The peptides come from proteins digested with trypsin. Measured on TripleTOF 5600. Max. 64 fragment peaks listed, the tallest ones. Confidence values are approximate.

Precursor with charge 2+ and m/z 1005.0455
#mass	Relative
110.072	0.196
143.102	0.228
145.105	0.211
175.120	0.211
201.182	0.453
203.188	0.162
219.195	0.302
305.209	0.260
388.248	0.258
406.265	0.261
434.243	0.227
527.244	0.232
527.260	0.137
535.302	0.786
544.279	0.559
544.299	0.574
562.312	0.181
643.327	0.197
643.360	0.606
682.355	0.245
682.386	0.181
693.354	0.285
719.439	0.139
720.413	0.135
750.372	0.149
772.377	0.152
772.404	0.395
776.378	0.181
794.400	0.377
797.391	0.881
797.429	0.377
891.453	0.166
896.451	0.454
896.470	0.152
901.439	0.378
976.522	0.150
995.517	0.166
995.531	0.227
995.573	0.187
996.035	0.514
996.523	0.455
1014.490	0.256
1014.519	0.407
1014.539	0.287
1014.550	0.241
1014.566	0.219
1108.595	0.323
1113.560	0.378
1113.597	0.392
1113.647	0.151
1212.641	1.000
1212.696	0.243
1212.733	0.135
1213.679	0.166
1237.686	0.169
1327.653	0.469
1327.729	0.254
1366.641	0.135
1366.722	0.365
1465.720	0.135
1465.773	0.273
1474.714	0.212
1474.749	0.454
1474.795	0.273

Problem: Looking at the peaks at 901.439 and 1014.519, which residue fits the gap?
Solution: The interval measures 113.080 and matches leucine or isoleucine (L/I), residue mass 113.084.

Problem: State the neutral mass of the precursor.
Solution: The calculation (m/z − 1.00728) × 2 returns 2008.076 Da.

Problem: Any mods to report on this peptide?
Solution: Yes. Reportable: an iTRAQ 8-plex tag on the N-terminus.

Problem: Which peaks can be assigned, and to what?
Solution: 175.120 -> y1 +R | 544.279 -> y5 | 643.360 -> y6 +V | 772.404 -> y7 +E | 901.439 -> y8 +E | 1014.519 -> y9 +I | 1113.597 -> y10 +V | 1212.641 -> y11 +V | 1474.749 -> y13 +FD | 406.265 -> b1 +(+304.21)-T | 535.302 -> b2 +E | 797.391 -> b4 +FD | 896.470 -> b5 +V | 995.531 -> b6 +V | 1237.686 -> b8 +IE | 1366.722 -> b9 +E | 1465.773 -> b10 +V | 527.260 -> y5-NH3 | 996.035 -> parent-H2O++ | 996.523 -> parent-NH3++

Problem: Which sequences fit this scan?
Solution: (+304.21)-TEFDVVIEEVPSNAR
Confidence: near certain, 99%
Other candidates: n/a

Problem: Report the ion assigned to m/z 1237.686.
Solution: The annotation at m/z 1237.686 is b8, which stands for the first 8 residues (TEFDVVIE), charge 1+.

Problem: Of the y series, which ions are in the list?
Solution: y1, y5, y6, y7, y8, y9, y10, y11 and y13.

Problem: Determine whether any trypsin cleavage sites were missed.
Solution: No, none.

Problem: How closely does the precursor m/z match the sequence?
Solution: The calculated m/z comes out at 1005.0283, for an error of +17.1 ppm.